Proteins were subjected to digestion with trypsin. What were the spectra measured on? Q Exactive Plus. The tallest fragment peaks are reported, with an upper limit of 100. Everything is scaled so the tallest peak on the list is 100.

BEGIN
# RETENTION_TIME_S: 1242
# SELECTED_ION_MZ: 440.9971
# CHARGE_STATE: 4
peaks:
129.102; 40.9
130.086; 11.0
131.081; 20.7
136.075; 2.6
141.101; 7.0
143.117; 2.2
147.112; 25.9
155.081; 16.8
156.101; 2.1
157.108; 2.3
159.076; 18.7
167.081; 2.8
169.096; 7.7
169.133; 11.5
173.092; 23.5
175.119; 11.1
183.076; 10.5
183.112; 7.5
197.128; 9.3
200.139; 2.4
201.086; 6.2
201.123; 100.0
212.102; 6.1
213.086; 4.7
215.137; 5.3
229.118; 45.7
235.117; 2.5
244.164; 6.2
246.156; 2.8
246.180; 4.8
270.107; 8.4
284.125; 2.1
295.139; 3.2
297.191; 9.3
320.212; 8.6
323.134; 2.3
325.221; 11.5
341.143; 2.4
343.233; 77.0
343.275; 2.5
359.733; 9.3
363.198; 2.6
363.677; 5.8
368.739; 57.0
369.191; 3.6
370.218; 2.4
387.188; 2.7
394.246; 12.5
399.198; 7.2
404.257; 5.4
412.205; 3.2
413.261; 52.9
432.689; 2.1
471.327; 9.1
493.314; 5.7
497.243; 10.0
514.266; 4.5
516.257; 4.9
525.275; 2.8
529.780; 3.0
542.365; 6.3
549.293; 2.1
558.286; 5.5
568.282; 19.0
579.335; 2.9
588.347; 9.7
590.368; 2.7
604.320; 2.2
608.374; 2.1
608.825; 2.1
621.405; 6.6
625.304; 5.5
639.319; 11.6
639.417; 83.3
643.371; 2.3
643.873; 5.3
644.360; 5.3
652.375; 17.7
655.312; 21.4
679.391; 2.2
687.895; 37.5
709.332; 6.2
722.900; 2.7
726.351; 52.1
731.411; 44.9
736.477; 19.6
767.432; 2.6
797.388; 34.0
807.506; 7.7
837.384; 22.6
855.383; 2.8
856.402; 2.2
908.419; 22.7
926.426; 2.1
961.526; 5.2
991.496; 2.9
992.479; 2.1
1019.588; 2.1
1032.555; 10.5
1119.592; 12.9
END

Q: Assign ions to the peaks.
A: a2 (201.123); y6 (639.417); y3 (343.233); y7 2+ (368.739); b2 (229.118); y14 2+ (731.411); y1-H2O (129.102); y13 2+ (687.895); y1 (147.112); internal-EA-CO (173.092); internal-AS-CO (131.081); y7 (736.477); internal-AS (159.076); y12 2+ (652.375); internal-PPAK (394.246); internal-PV-CO (169.133); y3-H2O (325.221); y1-NH3 (130.086); internal-EA-H2O (183.076); internal-QRPD (497.243); y11 2+ (588.347); internal-PV (197.128); internal-PAK (297.191); y4 (471.327); y6 2+ (320.212); y8 (807.506); internal-AP (169.096); internal-AP-CO (141.101); y5 (542.365); internal-EA (201.086); internal-PAKPV (493.314); y8 2+ (404.257); y2 (246.180); internal-PD (213.086); y14-NH3 2+ (722.900); internal-PPAKPV (590.368); b4 (387.188); internal-AK (200.139); y12-H2O 2+ (643.371); internal-PDA (284.125); y10 (1019.588)

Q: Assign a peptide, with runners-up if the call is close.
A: VEASAQRPDAPPAKPVK (0.99)

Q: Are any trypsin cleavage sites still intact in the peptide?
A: No missed sites.